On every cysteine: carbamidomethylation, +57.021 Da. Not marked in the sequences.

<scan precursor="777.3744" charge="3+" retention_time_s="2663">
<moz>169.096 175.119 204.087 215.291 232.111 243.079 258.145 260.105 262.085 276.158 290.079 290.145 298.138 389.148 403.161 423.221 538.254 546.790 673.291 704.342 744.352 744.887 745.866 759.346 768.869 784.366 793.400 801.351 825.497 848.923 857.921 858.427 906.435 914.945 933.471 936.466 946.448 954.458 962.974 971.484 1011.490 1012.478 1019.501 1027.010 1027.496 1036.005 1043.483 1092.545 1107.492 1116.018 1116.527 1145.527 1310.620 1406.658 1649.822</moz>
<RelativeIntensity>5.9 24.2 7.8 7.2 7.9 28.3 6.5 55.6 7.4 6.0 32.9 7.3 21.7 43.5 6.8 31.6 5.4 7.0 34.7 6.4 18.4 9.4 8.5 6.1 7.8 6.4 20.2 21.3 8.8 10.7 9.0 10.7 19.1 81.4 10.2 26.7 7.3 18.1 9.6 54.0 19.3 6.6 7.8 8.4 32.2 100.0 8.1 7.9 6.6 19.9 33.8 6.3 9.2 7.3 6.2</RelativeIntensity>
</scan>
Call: VCEINENELHRPTTVDFEK
Conf.: very high
Modified residues: only the fixed ones; Elemental formula: C99H156N28O35S; Cleavages seen: 11 of 18; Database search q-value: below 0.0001; Precursor neutral mass: 2329.101 Da; Stretches of unproven order: N7-H10, P12-V15, E18-K19
Assigned peaks: 232.111 [a2] | 258.145 [y2-H2O] | 260.105 [b2] | 262.085 [int CE-CO] | 276.158 [y2] | 290.079 [int CE] | 389.148 [b3] | 403.161 [int CEI] | 423.221 [y3] | 538.254 [y4] | 546.790 [y9++] | 744.352 [y18+++] | 793.400 [y13++] | 848.923 [y14-H2O++] | 857.921 [y14++] | 858.427 [y14++ 13C] | 906.435 [y15-NH3++] | 914.945 [y15++] | 936.466 [y8] | 954.458 [b16++] | 962.974 [y16-NH3++] | 971.484 [y16++] | 1027.010 [y17-H2O++] | 1027.496 [y17-NH3++] | 1036.005 [y17++] | 1116.018 [y18++] | 1116.527 [y18++ 13C]

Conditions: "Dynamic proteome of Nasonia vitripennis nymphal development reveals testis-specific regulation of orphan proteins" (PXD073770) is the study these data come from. The specimen is from Nasonia vitripennis. Digestion protease: trypsin. These spectra were measured on Q Exactive HF.